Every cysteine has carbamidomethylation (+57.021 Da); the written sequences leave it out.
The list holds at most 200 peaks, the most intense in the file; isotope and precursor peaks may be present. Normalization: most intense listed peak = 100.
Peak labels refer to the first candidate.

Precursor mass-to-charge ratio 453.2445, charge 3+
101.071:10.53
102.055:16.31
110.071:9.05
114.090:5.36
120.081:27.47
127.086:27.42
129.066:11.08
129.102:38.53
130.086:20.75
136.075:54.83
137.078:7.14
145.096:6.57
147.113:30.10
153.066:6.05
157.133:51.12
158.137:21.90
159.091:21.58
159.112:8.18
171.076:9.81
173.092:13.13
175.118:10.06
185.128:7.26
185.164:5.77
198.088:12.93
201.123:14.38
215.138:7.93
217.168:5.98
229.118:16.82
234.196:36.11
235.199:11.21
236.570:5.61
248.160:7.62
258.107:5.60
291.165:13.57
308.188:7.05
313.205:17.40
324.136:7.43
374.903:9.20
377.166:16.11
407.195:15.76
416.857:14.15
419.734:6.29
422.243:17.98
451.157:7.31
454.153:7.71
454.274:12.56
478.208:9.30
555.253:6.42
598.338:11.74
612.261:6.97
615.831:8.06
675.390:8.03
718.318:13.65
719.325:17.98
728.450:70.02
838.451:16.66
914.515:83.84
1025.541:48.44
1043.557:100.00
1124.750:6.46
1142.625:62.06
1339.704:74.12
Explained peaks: y1 +R = 175.118, y5++ = 308.188, y6 +I = 728.450, y7++ +D = 422.243, y8 +A = 914.515, y9 +E = 1043.557, y10 +V = 1142.625, y5-NH3 = 598.338, y9-H2O = 1025.541, b2-H2O = 198.088, b6-H2O = 612.261, a1 = 101.071, immonium E = 102.055
Plausible peptides:
* QSVEADINGLRR - confident
Error: +0.5 ppm
Explained intensity: 37%
Bond coverage: 7 of 11
Protein match: Keratin, type I cytoskeletal 10 (KRT10, P13645)
Position in protein: 246-257
Precursor neutral mass: 1356.712 Da
Residues whose order the peaks leave open: Q1-S2, N8-R11

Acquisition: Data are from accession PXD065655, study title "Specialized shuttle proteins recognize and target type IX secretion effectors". The sample was prepared from Flavobacterium johnsoniae. Proteins were digested with trypsin. The instrument was Q Exactive Plus. The software merged each recognised isotope cluster into one peak at charge 1.